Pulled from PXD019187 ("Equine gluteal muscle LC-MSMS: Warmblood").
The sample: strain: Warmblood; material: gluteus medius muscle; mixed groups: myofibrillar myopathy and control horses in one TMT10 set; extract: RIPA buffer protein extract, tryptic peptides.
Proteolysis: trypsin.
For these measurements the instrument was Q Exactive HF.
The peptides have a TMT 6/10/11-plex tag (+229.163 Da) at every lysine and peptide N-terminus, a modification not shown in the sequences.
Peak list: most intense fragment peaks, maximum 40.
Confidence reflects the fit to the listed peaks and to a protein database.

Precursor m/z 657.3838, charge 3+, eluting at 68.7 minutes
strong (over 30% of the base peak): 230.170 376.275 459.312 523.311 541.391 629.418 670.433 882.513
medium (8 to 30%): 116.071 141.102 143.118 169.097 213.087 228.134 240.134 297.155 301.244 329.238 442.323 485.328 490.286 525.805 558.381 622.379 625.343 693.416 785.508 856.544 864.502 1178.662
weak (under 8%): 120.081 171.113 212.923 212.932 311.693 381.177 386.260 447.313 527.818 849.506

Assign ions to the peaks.
376.275 [y1], 523.311 [y2], 622.379 [y3], 311.693 [y3^2+], 693.416 [y4], 849.506 [y6], 329.238 [b1], 442.323 [b2], 541.391 [b3], 670.433 [b4], 882.513 [b6], 1178.662 [b10], 459.312 [y2-64], 558.381 [y3-64], 629.418 [y4-64], 785.508 [y6-64], 856.544 [y7-64], 864.502 [b6-18], 301.244 [a1], 141.102 [internal PA-28], 143.118 [internal VA-28], 169.097 [internal PA], 171.113 [internal VA], 213.087 [internal PD], 228.134 [internal AGV], 240.134 [internal PAA], 297.155 [internal PAAG], 381.177 [internal PDPA], 230.170 [intact tag]

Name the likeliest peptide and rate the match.
* VLVEPDPAAGVAVM[Oxidation]K (confidence 99%)

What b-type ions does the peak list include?
b1, b2, b3, b4, b6 and b10.